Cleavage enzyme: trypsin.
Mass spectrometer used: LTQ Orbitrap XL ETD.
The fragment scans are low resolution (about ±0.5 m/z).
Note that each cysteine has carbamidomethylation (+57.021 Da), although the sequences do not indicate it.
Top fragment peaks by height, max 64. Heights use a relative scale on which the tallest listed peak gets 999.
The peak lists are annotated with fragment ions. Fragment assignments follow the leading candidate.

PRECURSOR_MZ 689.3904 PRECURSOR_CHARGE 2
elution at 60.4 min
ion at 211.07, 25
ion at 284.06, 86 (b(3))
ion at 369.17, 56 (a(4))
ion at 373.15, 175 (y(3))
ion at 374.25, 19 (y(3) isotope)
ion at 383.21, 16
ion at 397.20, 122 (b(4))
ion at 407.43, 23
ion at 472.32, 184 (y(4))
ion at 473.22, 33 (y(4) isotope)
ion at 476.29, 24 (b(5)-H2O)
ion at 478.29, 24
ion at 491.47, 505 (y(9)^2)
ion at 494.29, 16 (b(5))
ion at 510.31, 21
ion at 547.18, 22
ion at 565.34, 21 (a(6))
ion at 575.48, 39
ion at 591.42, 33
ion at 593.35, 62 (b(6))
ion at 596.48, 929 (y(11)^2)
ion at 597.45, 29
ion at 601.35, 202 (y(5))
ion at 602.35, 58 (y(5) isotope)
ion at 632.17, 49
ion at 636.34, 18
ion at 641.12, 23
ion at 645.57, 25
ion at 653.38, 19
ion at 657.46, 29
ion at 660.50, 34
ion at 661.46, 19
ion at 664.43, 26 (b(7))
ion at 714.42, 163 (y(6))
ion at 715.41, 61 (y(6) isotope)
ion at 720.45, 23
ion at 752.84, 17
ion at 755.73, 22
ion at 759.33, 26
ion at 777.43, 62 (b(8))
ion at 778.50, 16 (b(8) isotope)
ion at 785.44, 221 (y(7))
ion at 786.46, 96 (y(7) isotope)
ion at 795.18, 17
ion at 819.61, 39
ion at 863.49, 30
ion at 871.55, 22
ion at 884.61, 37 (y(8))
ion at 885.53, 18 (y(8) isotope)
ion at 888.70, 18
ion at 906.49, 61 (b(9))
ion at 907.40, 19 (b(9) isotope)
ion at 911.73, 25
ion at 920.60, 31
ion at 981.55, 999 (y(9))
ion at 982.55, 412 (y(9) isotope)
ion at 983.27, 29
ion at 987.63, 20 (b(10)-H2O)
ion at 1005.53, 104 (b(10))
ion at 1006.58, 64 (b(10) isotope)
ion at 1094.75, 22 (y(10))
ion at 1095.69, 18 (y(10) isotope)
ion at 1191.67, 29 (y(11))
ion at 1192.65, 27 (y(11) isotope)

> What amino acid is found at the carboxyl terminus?
R, that is, arginine.

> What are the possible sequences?
  DAPLPVALEVPTR - confident, 99%

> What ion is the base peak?
At m/z 981.55 the ion is y(9), which denotes the last 9 residues (PVALEVPTR), charge 1+.

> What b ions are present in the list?
b3, b4, b5, b6, b7, b8, b9 and b10.

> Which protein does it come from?
Metaxin glutathione S-transferase domain-containing protein (TCDM_04207, V5BLW0), residues 13 to 25.

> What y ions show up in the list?
y3, y4, y5, y6, y7, y8, y9, y10 and y11.